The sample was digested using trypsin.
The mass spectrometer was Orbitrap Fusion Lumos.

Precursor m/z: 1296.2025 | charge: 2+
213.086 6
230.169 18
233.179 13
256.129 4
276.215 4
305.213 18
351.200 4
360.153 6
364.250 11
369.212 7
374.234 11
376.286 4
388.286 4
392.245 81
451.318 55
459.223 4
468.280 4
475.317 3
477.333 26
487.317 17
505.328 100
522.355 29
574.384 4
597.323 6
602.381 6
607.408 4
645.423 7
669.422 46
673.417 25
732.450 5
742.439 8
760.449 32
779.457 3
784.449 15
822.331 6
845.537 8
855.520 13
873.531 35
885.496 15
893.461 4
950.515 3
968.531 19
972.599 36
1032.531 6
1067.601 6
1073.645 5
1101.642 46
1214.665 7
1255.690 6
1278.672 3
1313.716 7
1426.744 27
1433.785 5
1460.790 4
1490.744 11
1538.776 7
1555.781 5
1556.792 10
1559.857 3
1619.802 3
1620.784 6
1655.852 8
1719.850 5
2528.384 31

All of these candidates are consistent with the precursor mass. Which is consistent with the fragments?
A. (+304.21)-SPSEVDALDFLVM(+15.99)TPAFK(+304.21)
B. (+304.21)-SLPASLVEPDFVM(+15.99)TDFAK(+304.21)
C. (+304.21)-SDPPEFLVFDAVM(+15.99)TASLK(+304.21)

Choose B, (+304.21)-SLPASLVEPDFVM(+15.99)TDFAK(+304.21). Looking at matched b and y ions, we get 3 for A, 20 for B and 3 for C.

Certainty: very strong
Identified fragments: 213.086 is int(PD), 256.129 is int(PAS), 305.213 is cleaved tag, 360.153 is int(PDF), 364.250 is a(1), 369.212 is int(LPAS), 392.245 is b(1), 451.318 is y(1), 459.223 is int(PDFV), 468.280 is int(PASLV), 477.333 is a(2), 487.317 is b(2)-H2O, 505.328 is b(2), 522.355 is y(2), 574.384 is a(3), 597.323 is int(PASLVE), 602.381 is b(3), 645.423 is a(4), 669.422 is y(3), 673.417 is b(4), 732.450 is a(5), 742.439 is b(5)-H2O, 760.449 is b(5), 784.449 is y(4), 845.537 is a(6), 855.520 is b(6)-H2O, 873.531 is b(6), 885.496 is y(5), 968.531 is y(6)-CH4SO, 972.599 is b(7), 1032.531 is y(6), 1067.601 is y(7)-CH4SO, 1073.645 is a(8), 1101.642 is b(8), 1214.665 is y(8)-CH4SO, 1278.672 is y(8), 1313.716 is b(10), 1426.744 is y(10)-CH4SO, 1460.790 is b(11), 1490.744 is y(10), 1555.781 is y(11)-CH4SO, 1559.857 is b(12), 1619.802 is y(11)